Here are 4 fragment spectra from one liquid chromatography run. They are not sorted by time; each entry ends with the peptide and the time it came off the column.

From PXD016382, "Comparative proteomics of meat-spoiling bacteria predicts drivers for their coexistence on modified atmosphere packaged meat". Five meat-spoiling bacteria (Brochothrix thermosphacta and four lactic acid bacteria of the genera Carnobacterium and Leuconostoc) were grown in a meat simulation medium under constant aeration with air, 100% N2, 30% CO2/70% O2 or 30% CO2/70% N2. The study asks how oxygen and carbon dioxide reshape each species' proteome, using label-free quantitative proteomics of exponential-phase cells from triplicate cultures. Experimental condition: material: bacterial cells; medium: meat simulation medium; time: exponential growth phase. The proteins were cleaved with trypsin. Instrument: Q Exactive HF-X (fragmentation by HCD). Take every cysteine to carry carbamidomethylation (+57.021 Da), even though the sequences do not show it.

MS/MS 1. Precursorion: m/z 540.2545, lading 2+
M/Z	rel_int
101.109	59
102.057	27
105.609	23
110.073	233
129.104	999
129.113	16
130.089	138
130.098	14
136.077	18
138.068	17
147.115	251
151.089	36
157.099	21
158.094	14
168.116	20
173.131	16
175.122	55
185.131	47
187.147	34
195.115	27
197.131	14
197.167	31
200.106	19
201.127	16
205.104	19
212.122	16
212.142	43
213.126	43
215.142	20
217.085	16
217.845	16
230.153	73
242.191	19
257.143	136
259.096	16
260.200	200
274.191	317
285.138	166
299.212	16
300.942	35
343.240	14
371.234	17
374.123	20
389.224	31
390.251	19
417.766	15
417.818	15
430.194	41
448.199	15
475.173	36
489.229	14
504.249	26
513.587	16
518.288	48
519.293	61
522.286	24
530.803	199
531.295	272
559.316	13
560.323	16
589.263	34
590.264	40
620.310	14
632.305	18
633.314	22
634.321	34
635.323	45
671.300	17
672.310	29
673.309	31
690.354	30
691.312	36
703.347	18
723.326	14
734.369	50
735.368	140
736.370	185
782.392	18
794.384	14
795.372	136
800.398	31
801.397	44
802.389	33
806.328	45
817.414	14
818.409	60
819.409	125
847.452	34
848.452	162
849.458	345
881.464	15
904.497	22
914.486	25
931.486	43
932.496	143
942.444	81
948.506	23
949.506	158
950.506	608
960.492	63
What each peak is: H immonium = 110.073 | Y immonium = 136.077 | y(1)-17 = 158.094 | y(1) = 175.122 | a(2) = 257.143 | y(2) = 274.191 | b(2) = 285.138 | y(3) = 389.224 | b(3)-18 = 430.194 | b(3) = 448.199 | y(4) = 504.249 | y(5) = 632.305 | y(6) = 795.372 | b(6) = 806.328 | y(7) = 942.444
Ranking:
  HFYQN[Deamidated]DVR 0.95
Recorded at 28.7 min

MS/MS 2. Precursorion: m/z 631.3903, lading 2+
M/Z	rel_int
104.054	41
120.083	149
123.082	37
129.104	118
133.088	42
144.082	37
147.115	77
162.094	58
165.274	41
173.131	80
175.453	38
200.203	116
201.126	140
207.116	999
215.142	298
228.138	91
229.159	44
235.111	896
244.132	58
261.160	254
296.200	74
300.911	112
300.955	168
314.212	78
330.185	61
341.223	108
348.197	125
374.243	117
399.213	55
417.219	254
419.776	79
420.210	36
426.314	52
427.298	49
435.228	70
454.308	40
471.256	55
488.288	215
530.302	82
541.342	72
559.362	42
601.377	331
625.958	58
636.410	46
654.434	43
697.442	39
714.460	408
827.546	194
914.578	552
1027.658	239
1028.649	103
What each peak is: F immonium = 120.083 | y(1)-18 = 129.104 | y(1) = 147.115 | internal-IS-28 = 173.131 | internal-IS = 201.126 | a(2) = 207.116 | internal-LN = 228.138 | b(2) = 235.111 | y(2)-17 = 244.132 | y(2) = 261.160 | internal-ISI-18 = 296.200 | internal-ISI = 314.212 | b(3)-18 = 330.185 | internal-LLN = 341.223 | b(3) = 348.197 | y(3) = 374.243 | b(4)-18 = 417.219 | internal-ISIL = 427.298 | b(4) = 435.228 | internal-ILLN = 454.308 | y(4)-17 = 471.256 | y(4) = 488.288 | b(5)-18 = 530.302 | y(5) = 601.377 | y(6)-17 = 697.442 | y(6) = 714.460 | y(7) = 827.546 | y(8) = 914.578 | y(9) = 1027.658
Ranking:
  SFISILLNINK 0.99
Recorded at 66.7 min

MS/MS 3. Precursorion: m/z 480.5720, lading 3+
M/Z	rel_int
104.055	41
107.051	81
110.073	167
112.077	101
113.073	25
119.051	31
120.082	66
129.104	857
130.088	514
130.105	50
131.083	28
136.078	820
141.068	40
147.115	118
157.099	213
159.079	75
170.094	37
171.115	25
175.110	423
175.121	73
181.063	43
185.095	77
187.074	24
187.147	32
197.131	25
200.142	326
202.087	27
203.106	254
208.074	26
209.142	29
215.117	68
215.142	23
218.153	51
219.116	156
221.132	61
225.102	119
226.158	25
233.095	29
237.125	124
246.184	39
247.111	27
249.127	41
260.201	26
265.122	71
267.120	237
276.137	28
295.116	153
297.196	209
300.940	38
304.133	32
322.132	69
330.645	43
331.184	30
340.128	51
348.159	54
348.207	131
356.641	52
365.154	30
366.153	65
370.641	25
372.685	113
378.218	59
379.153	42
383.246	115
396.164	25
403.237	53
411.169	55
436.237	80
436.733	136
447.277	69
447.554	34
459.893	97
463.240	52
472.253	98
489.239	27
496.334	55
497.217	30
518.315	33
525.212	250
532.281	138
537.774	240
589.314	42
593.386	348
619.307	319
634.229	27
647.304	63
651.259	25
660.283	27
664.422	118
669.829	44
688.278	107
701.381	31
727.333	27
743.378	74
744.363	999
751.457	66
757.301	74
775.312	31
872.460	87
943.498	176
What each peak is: M immonium = 104.055 | Y immonium = 136.078 | a(2) = 175.110 | y(1) = 175.121 | b(2)-18 = 185.095 | b(2) = 203.106 | internal-AKP = 297.196 | internal-MAK = 331.184 | b(3)-18 = 348.159 | internal-YMA = 366.153 | y(6)^2+ = 372.685 | internal-TYM = 396.164 | y(3) = 403.237 | y(7)^2+ = 436.733 | y(8)^2+ = 472.253 | b(4) = 497.217 | y(4) = 532.281 | y(9)^2+ = 537.774 | y(10)^2+ = 619.307 | y(5) = 647.304 | y(11)^2+ = 669.829 | y(6)-17 = 727.333 | y(6) = 744.363 | y(7) = 872.460 | y(8) = 943.498
Ranking:
  TTYMAKPN[Deamidated]EVER 0.99
Recorded at 31.4 min

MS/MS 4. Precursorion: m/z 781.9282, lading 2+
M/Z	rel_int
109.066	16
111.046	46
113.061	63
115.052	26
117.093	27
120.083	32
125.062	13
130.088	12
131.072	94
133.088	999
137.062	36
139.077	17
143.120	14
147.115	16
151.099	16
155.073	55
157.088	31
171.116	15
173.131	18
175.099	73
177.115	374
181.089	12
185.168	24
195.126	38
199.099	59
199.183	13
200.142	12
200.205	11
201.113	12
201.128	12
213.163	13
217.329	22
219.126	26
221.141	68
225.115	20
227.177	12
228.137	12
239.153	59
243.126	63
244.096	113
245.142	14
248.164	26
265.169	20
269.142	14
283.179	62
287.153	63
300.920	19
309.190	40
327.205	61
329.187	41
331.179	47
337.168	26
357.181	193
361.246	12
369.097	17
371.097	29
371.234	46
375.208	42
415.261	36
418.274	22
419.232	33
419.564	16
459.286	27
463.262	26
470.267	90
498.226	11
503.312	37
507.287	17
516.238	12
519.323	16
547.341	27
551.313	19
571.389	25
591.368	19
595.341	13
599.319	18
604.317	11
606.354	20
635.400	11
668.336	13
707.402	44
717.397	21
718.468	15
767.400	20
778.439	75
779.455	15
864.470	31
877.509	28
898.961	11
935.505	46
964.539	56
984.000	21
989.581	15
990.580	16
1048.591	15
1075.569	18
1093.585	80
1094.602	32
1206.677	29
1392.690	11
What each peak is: b(1) = 115.052 | y(1)-17 = 130.088 | y(1) = 147.115 | b(2) = 244.096 | y(2) = 248.164 | a(3) = 329.187 | b(3) = 357.181 | y(3) = 361.246 | y(4) = 418.274 | b(4) = 470.267 | y(5) = 519.323 | y(6) = 606.354 | b(6)-18 = 668.336 | y(7) = 707.402 | b(7)-18 = 767.400 | y(8) = 778.439 | y(9) = 877.509 | y(10) = 964.539 | y(11)-18 = 1075.569 | y(11) = 1093.585 | y(12) = 1206.677
Ranking:
  [Carbamyl]-AELIESVATSTGLTK 0.90
Recorded at 65.5 min